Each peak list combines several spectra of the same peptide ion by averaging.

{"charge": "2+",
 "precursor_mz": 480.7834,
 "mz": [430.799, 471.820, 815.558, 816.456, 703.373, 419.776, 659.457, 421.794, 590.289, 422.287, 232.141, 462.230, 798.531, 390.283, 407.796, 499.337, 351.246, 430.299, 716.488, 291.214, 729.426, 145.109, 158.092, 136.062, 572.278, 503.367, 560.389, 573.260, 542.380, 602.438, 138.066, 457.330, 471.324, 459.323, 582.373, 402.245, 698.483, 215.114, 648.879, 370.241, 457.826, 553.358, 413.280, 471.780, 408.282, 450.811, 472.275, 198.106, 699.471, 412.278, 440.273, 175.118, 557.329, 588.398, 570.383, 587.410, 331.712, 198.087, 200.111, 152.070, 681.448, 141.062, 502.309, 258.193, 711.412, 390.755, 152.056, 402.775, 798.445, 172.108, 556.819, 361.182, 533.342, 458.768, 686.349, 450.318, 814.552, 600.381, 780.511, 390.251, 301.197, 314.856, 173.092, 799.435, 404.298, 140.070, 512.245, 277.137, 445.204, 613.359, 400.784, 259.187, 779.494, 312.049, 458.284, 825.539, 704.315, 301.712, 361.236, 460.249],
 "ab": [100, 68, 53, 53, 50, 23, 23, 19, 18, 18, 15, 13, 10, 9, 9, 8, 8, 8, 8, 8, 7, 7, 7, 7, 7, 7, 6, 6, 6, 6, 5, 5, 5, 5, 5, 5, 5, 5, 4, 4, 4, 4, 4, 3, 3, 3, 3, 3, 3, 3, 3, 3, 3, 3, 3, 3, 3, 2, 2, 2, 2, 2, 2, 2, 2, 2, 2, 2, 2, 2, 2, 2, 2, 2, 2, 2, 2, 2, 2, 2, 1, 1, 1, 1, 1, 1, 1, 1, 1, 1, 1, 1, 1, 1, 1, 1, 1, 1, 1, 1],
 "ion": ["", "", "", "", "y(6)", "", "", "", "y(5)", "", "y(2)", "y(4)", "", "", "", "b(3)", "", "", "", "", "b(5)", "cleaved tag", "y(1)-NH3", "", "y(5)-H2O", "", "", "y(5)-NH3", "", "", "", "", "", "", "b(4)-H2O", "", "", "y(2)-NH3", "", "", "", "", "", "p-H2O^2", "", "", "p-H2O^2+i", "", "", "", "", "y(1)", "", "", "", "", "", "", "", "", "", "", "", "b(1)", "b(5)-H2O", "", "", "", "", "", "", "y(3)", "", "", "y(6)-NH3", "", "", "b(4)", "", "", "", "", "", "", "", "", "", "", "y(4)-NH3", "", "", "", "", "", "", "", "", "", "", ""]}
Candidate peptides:
1. (itraq4)-LLQTEGR | 99%
PTMs: an iTRAQ 4-plex tag on the N-terminus | Elemental formula: C38[13C]3H73N12[15N]O13 | Monoisotopic mass: 959.5522 Da | Matched intensity: 22% | Bonds covered: 6 of 6

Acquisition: The specimen is from Plasmodium falciparum. Fragmentation used: HCD.